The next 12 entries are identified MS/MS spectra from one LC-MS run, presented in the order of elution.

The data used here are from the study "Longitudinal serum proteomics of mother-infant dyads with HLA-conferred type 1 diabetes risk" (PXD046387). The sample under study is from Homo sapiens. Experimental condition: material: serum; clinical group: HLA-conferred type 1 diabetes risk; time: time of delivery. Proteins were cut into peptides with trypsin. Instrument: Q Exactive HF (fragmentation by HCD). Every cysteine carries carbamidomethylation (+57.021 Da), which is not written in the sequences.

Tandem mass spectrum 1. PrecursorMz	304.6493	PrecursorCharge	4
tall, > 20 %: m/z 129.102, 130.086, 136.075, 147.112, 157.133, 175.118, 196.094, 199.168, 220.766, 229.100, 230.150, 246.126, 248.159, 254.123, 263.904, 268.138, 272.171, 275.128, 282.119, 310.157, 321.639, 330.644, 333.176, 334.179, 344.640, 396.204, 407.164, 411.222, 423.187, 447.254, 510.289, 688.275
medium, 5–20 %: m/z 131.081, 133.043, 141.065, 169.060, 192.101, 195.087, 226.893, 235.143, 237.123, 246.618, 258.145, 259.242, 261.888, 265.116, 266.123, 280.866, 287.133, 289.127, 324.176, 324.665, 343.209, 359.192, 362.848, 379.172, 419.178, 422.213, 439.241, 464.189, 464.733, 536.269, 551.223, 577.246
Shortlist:
- EGTHGSHVYTK [0.99]
Elemental formula: C52H78N16O18 | Calculated monoisotopic mass: 1214.5680 Da | From protein: Pregnancy zone protein (PZP, P20742) | Protein's organism: Homo sapiens | Order not shown by the fragments: G2-T3, G5-S6
Fragment matches: y1-H2O (129.102), y1-NH3 (130.086), immonium Y (136.075), y1 (147.112), b2-H2O (169.060), y2-H2O (230.150), y2 (248.159), internal HGS (282.119), y8^3 (310.157), y5^2 (324.176), b7-H2O^2 (344.640), y10^3 (362.848), y7^2 (396.204), b4-H2O (407.164), y3 (411.222), internal HGSH (419.178), b5-H2O (464.189), y8^2 (464.733), y4 (510.289), b6-H2O (551.223), b7-H2O (688.275)

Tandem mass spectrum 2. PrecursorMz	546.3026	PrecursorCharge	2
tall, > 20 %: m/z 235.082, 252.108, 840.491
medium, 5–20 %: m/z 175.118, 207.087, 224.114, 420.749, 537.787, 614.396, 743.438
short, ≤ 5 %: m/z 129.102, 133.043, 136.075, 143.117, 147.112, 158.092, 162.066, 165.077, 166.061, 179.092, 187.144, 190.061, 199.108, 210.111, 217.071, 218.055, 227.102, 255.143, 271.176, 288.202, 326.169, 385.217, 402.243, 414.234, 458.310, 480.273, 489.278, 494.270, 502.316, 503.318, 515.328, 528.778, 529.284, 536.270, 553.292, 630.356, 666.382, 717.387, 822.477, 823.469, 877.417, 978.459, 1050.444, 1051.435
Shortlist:
- NHPEVLNIR [0.99]
Elemental formula: C47H78N16O14 | Calculated monoisotopic mass: 1090.5883 Da | From protein: Disintegrin and metalloproteinase domain-containing protein 12 (ADAM12, O43184) | Protein's organism: Homo sapiens | Order not shown by the fragments: none
Fragment matches: y1-NH3 (158.092), y1 (175.118), internal PE-CO (199.108), a2 (224.114), internal PE (227.102), b2-NH3 (235.082), b2 (252.108), y2-NH3 (271.176), y2 (288.202), internal PEV (326.169), y3-NH3 (385.217), y3 (402.243), y7^2 (420.749), y8-H2O^2 (480.273), y8^2 (489.278), y4 (515.328), precursor-NH3^2 (537.787), internal PEVLN (553.292), y5 (614.396), internal PEVLNI (666.382), y6 (743.438), y7-H2O (822.477), y7-NH3 (823.469), y7 (840.491)

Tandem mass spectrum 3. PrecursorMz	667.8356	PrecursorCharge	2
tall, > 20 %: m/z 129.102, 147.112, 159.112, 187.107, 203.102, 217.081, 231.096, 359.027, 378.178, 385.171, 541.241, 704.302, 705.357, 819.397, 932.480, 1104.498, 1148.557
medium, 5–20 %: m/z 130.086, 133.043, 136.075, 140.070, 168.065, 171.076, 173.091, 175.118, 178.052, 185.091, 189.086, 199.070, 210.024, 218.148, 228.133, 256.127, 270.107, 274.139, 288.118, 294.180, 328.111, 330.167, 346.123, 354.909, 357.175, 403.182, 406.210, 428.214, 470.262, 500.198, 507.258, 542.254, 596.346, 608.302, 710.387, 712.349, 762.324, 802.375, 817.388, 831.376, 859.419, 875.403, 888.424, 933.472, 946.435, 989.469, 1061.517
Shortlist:
- SVSEINPTTQMK [0.99]
Elemental formula: C55H95N15O21S | Calculated monoisotopic mass: 1333.6548 Da | From protein: Kininogen-1 (KNG1, P01042) | Protein's organism: Homo sapiens | Order not shown by the fragments: S1-V2, Q10-M11
Fragment matches: y1-H2O (129.102), y1-NH3 (130.086), y1 (147.112), a2 (159.112), internal TT-H2O (185.091), b2 (187.107), internal SE-CO (189.086), internal SE-H2O (199.070), internal TT (203.102), internal SE (217.081), internal IN (228.133), b3-H2O (256.127), b3 (274.139), internal SEI (330.167), internal EIN (357.175), b4-H2O (385.171), b4 (403.182), y3 (406.210), internal PTTQ (428.214), y4 (507.258), y5 (608.302), y6 (705.357), y7-NH3 (802.375), y7 (819.397), y8 (932.480), y9 (1061.517), y10 (1148.557)

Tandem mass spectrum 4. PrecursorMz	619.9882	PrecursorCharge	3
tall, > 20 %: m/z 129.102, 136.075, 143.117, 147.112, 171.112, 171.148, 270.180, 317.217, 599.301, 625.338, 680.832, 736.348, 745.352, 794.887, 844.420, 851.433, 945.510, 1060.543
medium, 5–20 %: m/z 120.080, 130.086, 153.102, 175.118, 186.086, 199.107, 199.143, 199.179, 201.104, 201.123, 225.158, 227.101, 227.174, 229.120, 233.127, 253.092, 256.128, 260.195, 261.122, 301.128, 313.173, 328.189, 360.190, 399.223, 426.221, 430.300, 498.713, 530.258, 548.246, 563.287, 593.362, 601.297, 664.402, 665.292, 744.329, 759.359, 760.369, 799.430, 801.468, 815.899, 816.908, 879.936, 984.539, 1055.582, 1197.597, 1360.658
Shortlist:
- VAVVEYHDGSHAYIGLK [0.99]
Elemental formula: C85H128N22O25 | Calculated monoisotopic mass: 1856.9421 Da | From protein: von Willebrand factor (VWF, P04275) | Protein's organism: Homo sapiens | Order not shown by the fragments: G9-H11
Fragment matches: y1-H2O (129.102), y1-NH3 (130.086), immonium Y (136.075), a2 (143.117), y1 (147.112), b2-H2O (153.102), b2 (171.112), internal VV-CO (171.148), internal VV (199.143), internal HD (253.092), y2 (260.195), b3 (270.180), internal YH (301.128), y3 (317.217), internal AVVE (399.223), y4 (430.300), y14^3 (530.258), y15^3 (563.287), y5 (593.362), y11^2 (599.301), y6 (664.402), y12^2 (680.832), y13-H2O^2 (736.348), y13^2 (745.352), y14^2 (794.887), y15^2 (844.420), y16^2 (879.936), y9 (945.510), y10 (1060.543), y11 (1197.597), y12 (1360.658)

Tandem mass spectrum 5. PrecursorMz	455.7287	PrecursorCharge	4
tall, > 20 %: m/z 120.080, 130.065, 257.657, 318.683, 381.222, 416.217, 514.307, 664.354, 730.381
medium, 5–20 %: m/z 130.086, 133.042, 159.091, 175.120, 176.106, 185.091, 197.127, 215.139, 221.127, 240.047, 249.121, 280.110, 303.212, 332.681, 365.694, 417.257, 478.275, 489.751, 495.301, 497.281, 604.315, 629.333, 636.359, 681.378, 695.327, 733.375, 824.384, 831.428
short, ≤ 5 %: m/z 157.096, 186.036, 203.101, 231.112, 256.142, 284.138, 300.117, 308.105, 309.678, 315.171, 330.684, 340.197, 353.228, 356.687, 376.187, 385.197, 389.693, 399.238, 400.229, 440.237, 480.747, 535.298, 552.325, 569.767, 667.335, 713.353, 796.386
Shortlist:
- ELRPWCFTTDPNKR [0.99]
Elemental formula: C80H122N24O23S | Calculated monoisotopic mass: 1818.8835 Da | From protein: Plasminogen (PLG, P00747) | Protein's organism: Homo sapiens | Order not shown by the fragments: E1-W5
Fragment matches: immonium F (120.080), immonium C(cam) (133.042), immonium W (159.091), y1 (175.120), internal TT-H2O (185.091), internal TT (203.101), a2 (215.139), internal FT-CO (221.127), internal FT-H2O (231.112), internal FT (249.121), internal PW-CO (256.142), y4^2 (257.657), internal CF-CO (280.110), internal PW (284.138), y2 (303.212), internal CF (308.105), y5^2 (315.171), b5-H2O^2 (332.681), internal PNK (340.197), y6-H2O^2 (356.687), y6^2 (365.694), b3-H2O (381.222), y3-NH3 (400.229), y7^2 (416.217), y3 (417.257), internal RPW (440.237), b4-H2O (478.275), y8-H2O^2 (480.747), y8^2 (489.751), y4-NH3 (497.281), y4 (514.307), y9^2 (569.767), y5 (629.333), b5-H2O (664.354), y6-NH3 (713.353), y6 (730.381), b6-H2O (824.384), y7 (831.428)

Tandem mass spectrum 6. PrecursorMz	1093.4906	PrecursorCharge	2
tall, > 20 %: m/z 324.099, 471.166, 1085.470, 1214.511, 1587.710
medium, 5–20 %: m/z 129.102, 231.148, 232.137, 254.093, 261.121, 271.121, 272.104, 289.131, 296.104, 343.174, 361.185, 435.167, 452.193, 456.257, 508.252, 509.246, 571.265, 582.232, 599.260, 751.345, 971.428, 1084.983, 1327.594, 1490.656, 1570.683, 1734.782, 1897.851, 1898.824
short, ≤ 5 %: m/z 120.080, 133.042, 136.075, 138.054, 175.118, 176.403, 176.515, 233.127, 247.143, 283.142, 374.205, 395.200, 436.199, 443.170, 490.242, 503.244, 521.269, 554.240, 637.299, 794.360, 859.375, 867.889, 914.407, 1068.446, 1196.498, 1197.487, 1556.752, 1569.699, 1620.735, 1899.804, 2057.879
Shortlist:
- KCYFPYLENGYNQNYGR [0.99]
Elemental formula: C99H136N26O29S | Calculated monoisotopic mass: 2184.9687 Da | Order not shown by the fragments: none
Fragment matches: immonium F (120.080), immonium C(cam) (133.042), immonium Y (136.075), y1 (175.118), y2 (232.137), internal PY-CO (233.127), internal PY (261.121), b2-H2O (271.121), b2-NH3 (272.104), b2 (289.131), internal CY-CO (296.104), internal CY (324.099), internal PYL (374.205), y3 (395.200), b3-NH3 (435.167), b3 (452.193), internal CYF (471.166), internal PYLE (503.244), y4 (509.246), a4 (571.265), b4-NH3 (582.232), b4 (599.260), y5 (637.299), y6 (751.345), y13^2 (794.360), b6 (859.375), y14^2 (867.889), y7 (914.407), y8 (971.428), y9-NH3 (1068.446), precursor-NH3^2 (1084.983), y9 (1085.470), y10-H2O (1196.498), y10-NH3 (1197.487), y10 (1214.511), y11 (1327.594), y12 (1490.656), y13-H2O (1569.699), y13-NH3 (1570.683), y13 (1587.710), y14 (1734.782), y15 (1897.851), y16 (2057.879)

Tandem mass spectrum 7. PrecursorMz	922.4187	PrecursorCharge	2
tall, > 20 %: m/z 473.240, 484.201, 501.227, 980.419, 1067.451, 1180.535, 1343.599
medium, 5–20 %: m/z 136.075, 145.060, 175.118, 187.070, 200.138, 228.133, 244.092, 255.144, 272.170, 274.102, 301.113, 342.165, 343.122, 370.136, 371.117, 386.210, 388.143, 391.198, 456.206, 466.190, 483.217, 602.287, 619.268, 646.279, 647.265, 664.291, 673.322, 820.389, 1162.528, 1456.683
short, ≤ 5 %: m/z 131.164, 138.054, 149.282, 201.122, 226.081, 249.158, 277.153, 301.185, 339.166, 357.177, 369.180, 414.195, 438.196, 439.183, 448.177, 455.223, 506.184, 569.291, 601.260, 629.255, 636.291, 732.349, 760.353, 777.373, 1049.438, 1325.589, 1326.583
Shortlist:
- SGENLYLSCFAESNPR [0.99]
Elemental formula: C78H118N22O28S | Calculated monoisotopic mass: 1842.8207 Da | From protein: Pregnancy-specific beta-1-glycoprotein 4 (PSG4, Q00888) | Protein's organism: Homo sapiens | Order not shown by the fragments: S1-G2
Fragment matches: immonium Y (136.075), b2 (145.060), y1 (175.118), internal GE (187.070), internal NL-CO (200.138), internal LS (201.122), internal EN-H2O (226.081), internal NL (228.133), internal EN (244.092), internal LY-CO (249.158), y2-NH3 (255.144), y2 (272.170), b3 (274.102), internal LY (277.153), internal GEN (301.113), internal ENL-H2O (339.166), internal ENL (357.177), b4-H2O (370.136), b4-NH3 (371.117), y3 (386.210), b4 (388.143), internal NLY (391.198), internal GENL (414.195), y4 (473.240), b5-H2O (483.217), b5-NH3 (484.201), b5 (501.227), y5 (602.287), a6 (636.291), b6-H2O (646.279), b6-NH3 (647.265), b6 (664.291), y6 (673.322), b7-NH3 (760.353), b7 (777.373), y7 (820.389), y8 (980.419), y9-H2O (1049.438), y9 (1067.451), y10-H2O (1162.528), y10 (1180.535), y11-H2O (1325.589), y11-H2O M+1 (1326.583), y11 (1343.599), y12 (1456.683)

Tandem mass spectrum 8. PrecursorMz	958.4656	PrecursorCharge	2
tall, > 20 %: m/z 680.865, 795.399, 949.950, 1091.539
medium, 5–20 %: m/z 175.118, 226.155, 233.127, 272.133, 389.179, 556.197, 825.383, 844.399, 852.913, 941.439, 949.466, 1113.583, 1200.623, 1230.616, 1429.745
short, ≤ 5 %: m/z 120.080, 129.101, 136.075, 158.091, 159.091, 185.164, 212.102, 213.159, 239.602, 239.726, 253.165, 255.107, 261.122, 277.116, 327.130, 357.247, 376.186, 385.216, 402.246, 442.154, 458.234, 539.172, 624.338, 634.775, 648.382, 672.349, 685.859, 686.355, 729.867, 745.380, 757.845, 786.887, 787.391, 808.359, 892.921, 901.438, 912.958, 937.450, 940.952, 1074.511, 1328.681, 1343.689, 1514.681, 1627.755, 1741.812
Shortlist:
- NPDNDIRPWCFVLNR [0.99]
Elemental formula: C84H126N26O24S | Calculated monoisotopic mass: 1914.9159 Da | From protein: Coagulation factor XII (F12, P00748) | Protein's organism: Homo sapiens | Order not shown by the fragments: N4-D5, I6-R7, P8-C10, F11-V12
Fragment matches: immonium F (120.080), y1-NH3 (158.091), immonium W (159.091), y1 (175.118), internal VL-CO (185.164), b2 (212.102), internal VL (213.159), y2-NH3 (272.133), b3 (327.130), y3-NH3 (385.216), y3 (402.246), internal PDND (442.154), b5-NH3 (539.172), b5 (556.197), b10^2 (634.775), y5 (648.382), y10-NH3^2 (672.349), y10^2 (680.865), y11-NH3^2 (729.867), b12^2 (757.845), y12-NH3^2 (786.887), y12-NH3^2 M+1 (787.391), y12^2 (795.399), b7-NH3 (808.359), b7 (825.383), y13-NH3^2 (844.399), y13^2 (852.913), y14-NH3^2 (892.921), y14^2 (901.438), precursor-H2O^2 (949.466), precursor-NH3^2 (949.950), y8-NH3 (1074.511), y8 (1091.539), y9-NH3 (1230.616), y10-NH3 (1343.689), b12 (1514.681), b13 (1627.755), b14 (1741.812)

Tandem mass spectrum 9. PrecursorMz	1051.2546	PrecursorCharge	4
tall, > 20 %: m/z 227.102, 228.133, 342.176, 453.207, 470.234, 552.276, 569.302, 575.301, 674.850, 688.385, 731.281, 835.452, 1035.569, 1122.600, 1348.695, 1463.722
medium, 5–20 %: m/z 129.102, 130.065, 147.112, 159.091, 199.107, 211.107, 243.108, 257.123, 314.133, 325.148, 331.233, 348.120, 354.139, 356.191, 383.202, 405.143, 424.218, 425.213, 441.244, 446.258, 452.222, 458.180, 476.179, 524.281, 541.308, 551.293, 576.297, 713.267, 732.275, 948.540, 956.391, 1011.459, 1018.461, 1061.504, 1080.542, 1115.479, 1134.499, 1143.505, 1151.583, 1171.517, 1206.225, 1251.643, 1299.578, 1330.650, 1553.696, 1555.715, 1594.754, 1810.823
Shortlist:
- VQQNVPSGTDTGDPQSKPLGDWAAGTMDPESSIFIEDAIK [0.90]
Elemental formula: C181H281N47O66S | Calculated monoisotopic mass: 4200.9797 Da | From protein: Apolipoprotein L1 (APOL1, O14791) | Protein's organism: Homo sapiens | Order not shown by the fragments: V1-Q2, P6-D13, P14-D21, W22-T26, A38-I39
Fragment matches: y1-H2O (129.102), y1 (147.112), immonium W (159.091), internal PE-CO (199.107), b2-NH3 (211.107), internal PE (227.102), b2 (228.133), internal QN (243.108), internal QQ (257.123), internal PES (314.133), y3 (331.233), internal QNV (342.176), internal TMD (348.120), b3 (356.191), internal GTMD (405.143), internal PQSK (441.244), y4 (446.258), b4-H2O (452.222), b4-NH3 (453.207), b4 (470.234), a5 (541.308), b5-H2O (551.293), b5-NH3 (552.276), b5 (569.302), y5 (575.301), y12^2 (674.850), y6 (688.385), y7 (835.452), y8 (948.540), y9 (1035.569), b21^2 (1061.504), y10 (1122.600), y11 (1251.643), b13 (1299.578), y25-H2O^2 (1330.650), y12 (1348.695), y13 (1463.722), y14 (1594.754)

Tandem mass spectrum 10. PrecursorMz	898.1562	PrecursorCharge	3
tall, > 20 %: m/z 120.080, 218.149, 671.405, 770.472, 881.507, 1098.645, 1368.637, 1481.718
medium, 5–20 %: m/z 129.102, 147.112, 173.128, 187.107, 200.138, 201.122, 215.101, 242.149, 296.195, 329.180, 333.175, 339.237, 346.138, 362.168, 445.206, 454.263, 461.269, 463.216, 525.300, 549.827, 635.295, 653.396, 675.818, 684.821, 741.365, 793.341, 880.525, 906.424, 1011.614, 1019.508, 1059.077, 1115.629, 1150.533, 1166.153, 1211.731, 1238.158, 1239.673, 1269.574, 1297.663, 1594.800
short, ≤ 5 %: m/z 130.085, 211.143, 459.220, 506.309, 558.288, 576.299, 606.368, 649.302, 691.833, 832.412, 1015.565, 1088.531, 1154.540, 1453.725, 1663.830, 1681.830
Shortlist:
- VDFTLSSERDFALLSLQVPLKDAK [0.99]
Elemental formula: C122H198N30O38 | Calculated monoisotopic mass: 2691.4483 Da | Order not shown by the fragments: V1-D2, S7-D10, L16-Q17, P19-L20
Fragment matches: immonium F (120.080), y1-H2O (129.102), y1-NH3 (130.085), y1 (147.112), a2 (187.107), y2-H2O (200.138), y2-NH3 (201.122), internal PL (211.143), b2 (215.101), y2 (218.149), internal LQ (242.149), internal SLQ (329.180), y3 (333.175), internal PLK (339.237), b3 (362.168), b4-H2O (445.206), internal PLKD (454.263), y4 (461.269), b4 (463.216), y9^2 (506.309), internal PLKDA (525.300), y10^2 (549.827), b5-H2O (558.288), b5 (576.299), y11^2 (606.368), b11^2 (649.302), y6-H2O (653.396), y6 (671.405), b12-H2O^2 (675.818), b12^2 (684.821), b13^2 (741.365), y7 (770.472), b15-H2O^2 (832.412), y8-H2O (880.525), y8-NH3 (881.507), y9 (1011.614), y18^2 (1015.565), y19^2 (1059.077), y10 (1098.645), y20^2 (1115.629), b10 (1150.533), y21^2 (1166.153), y11 (1211.731), b22^2 (1238.158), y22^2 (1239.673), b12 (1368.637), a13 (1453.725), b13 (1481.718), b14 (1594.800), b15-H2O (1663.830), b15 (1681.830)

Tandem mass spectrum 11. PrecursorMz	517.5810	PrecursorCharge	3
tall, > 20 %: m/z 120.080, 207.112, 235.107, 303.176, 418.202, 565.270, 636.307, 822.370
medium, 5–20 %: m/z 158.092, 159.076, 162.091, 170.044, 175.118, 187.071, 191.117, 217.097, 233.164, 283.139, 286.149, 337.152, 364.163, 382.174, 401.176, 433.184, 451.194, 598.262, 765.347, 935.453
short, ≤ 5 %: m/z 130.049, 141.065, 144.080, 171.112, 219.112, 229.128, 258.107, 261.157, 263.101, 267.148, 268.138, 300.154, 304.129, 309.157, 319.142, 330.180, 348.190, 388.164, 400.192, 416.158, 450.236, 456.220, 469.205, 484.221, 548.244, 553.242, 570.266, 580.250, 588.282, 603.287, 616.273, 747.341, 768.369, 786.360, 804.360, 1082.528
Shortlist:
- SFFSFLGEAFDGAR [0.99]
Elemental formula: C73H99N17O21 | Calculated monoisotopic mass: 1549.7201 Da | Order not shown by the fragments: S1-F2, G12-A13
Fragment matches: immonium F (120.080), y1-NH3 (158.092), internal GE-CO (159.076), internal LG (171.112), y1 (175.118), internal GE (187.071), internal AF-CO (191.117), a2 (207.112), b2-H2O (217.097), internal AF (219.112), y2-NH3 (229.128), internal FL-CO (233.164), b2 (235.107), internal GEA (258.107), internal FL (261.157), internal FD (263.101), y5^2 (283.139), y3-NH3 (286.149), internal LGE (300.154), y3 (303.176), internal SFL-H2O (330.180), internal SFL (348.190), b3-H2O (364.163), b3 (382.174), y4-H2O (400.192), y4-NH3 (401.176), y4 (418.202), b4-H2O (451.194), b4 (469.205), y5-NH3 (548.244), y5 (565.270), a5 (588.282), b5-H2O (598.262), b5 (616.273), y6 (636.307), y7-H2O (747.341), y7 (765.347), b7-H2O (768.369), y8-H2O (804.360), y8 (822.370), y9 (935.453), y10 (1082.528)

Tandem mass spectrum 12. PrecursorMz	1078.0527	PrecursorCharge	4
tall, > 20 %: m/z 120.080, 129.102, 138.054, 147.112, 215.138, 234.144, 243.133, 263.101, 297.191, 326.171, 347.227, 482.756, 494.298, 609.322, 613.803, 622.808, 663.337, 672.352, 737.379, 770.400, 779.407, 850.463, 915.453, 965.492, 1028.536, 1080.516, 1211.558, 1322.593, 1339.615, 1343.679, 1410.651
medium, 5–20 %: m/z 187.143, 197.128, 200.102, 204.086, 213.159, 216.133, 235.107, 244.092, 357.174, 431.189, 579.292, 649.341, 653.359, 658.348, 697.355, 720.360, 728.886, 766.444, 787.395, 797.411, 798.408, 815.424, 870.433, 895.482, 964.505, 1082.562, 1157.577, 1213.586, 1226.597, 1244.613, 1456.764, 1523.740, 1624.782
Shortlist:
- FDPAKLDQIESVITATSANTQLVLETLAQMDDLQDFLSK [0.99]
Elemental formula: C189H306N46O66S | Calculated monoisotopic mass: 4308.1723 Da | From protein: Inter-alpha-trypsin inhibitor heavy chain H2 (ITIH2, P19823) | Protein's organism: Homo sapiens | Order not shown by the fragments: F1-D2, P3-A4, K5-D7, A15-E25
Fragment matches: immonium F (120.080), y1-H2O (129.102), y1 (147.112), internal IT-CO (187.143), internal IT-H2O (197.128), internal AQ (200.102), internal VI (213.159), internal IT (215.138), y2-H2O (216.133), y2 (234.144), a2 (235.107), internal IE (243.133), internal DQ (244.092), b2 (263.101), internal PAK (297.191), y3 (347.227), internal LDQ (357.174), b4 (431.189), y4 (494.298), b10^2 (579.292), y5 (609.322), b11-H2O^2 (613.803), b11^2 (622.808), internal PAKLDQ (653.359), b12-H2O^2 (663.337), y6-NH3 (720.360), b13^2 (728.886), y6 (737.379), b14-H2O^2 (770.400), b14^2 (779.407), b7 (787.395), y7 (850.463), b8 (915.453), y8 (965.492), b9 (1028.536), y9 (1080.516), b10 (1157.577), y10 (1211.558), b11-H2O (1226.597), b11 (1244.613), y11-NH3 (1322.593), y11 (1339.615), b12 (1343.679), y12 (1410.651), b13 (1456.764), y13 (1523.740), y14 (1624.782)